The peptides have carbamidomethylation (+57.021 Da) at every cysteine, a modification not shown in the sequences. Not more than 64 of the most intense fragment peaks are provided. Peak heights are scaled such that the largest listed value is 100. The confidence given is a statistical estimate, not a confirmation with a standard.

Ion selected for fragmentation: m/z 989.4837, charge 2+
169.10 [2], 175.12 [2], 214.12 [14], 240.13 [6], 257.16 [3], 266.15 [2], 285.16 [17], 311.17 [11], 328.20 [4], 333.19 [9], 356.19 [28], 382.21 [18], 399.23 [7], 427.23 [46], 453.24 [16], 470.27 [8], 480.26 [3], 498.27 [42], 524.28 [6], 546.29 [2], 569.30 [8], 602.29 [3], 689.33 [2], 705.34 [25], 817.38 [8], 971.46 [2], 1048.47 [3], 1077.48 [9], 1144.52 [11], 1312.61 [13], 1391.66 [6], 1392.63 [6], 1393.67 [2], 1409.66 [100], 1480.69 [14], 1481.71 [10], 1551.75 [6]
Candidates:
1. AAAAAAAAPPAPTEGASPGDSAR 0.99
Monoisotopic mass: 1976.9552 Da; Precursor mass error: -1.2 ppm; Explained intensity: 86%; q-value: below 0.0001; Protein: Caskin-1 (CASKIN1, F6QHA2); Taxon: Macaca mulatta; Stretches of unproven order: P10-A11, P12-E14, G15-A16, P18-D20, S21-A22
Peak annotations:
169.10 → internal-AP
175.12 → y1
214.12 → b3
240.13 → internal-AAP
257.16 → a4
266.15 → internal-APP
285.16 → b4
311.17 → internal-AAAP
328.20 → a5
333.19 → y3
356.19 → b5
399.23 → a6
427.23 → b6
470.27 → a7
480.26 → b7-18
498.27 → b7
569.30 → b8
602.29 → y6
689.33 → y7
705.34 → y15^2+
817.38 → y9
1144.52 → y12
1312.61 → y14
1391.66 → y15-18
1392.63 → y15-17
1409.66 → y15
1480.69 → y16
1551.75 → y17

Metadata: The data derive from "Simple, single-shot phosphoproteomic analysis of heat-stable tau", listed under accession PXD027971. The study's record names Macaca mulatta and Rattus norvegicus. Sample conditions: material: dorsolateral prefrontal cortex; time: 19.5 years of age; age group: aged, low tau phosphorylation; extract: heat-stable fraction, total lysate (unenriched). The protein sample was treated with trypsin for digestion. Data were collected on Q Exactive.